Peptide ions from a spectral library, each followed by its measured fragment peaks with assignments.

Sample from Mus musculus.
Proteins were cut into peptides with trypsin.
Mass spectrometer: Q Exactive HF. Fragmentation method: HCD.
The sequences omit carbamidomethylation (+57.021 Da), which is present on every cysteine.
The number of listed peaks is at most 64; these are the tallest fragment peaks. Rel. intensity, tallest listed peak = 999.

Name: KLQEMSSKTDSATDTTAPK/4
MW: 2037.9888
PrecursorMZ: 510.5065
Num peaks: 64
110.072 57
113.071 81
129.066 78
129.103 915 y1-H2O
130.087 187 y1-NH3
136.076 78
141.102 51
145.097 48
147.113 269 y1
153.102 55
166.050 47
167.082 45
171.077 99
171.113 46
175.119 66
183.077 65
185.092 63
189.087 101 int TD-CO
195.077 45
195.113 68
197.165 53
199.072 58 int TD-H2O
200.103 79
212.140 52
213.087 59
216.135 57 int SK
217.082 148 int TD
226.155 216 y2-H2O
240.098 50 int QE-H2O
241.082 45
242.150 62 int LQ
242.186 81 b2
244.166 999 y2
258.109 100 int QE
282.109 78
300.119 76
315.203 221 y3
352.234 51 b3-H2O
353.219 52 b3-NH3
357.141 44
370.245 77 b3
371.193 48 int LQE
389.150 48 int QEM
416.251 217 y4
481.277 75 b4-H2O
482.260 44 b4-NH3
494.273 167
499.288 150 b4
517.299 251 y5
519.241 54
574.786 71 b10^2
589.331 110
614.315 89 y6-H2O
630.328 101 b5
632.326 252 y6
672.331 52
715.364 54 y7-H2O
717.362 62 b6
720.372 72
733.374 121 y7
786.386 45 b7-H2O
804.392 84 b7
821.420 318
932.495 44 b8
Match confidence: 99%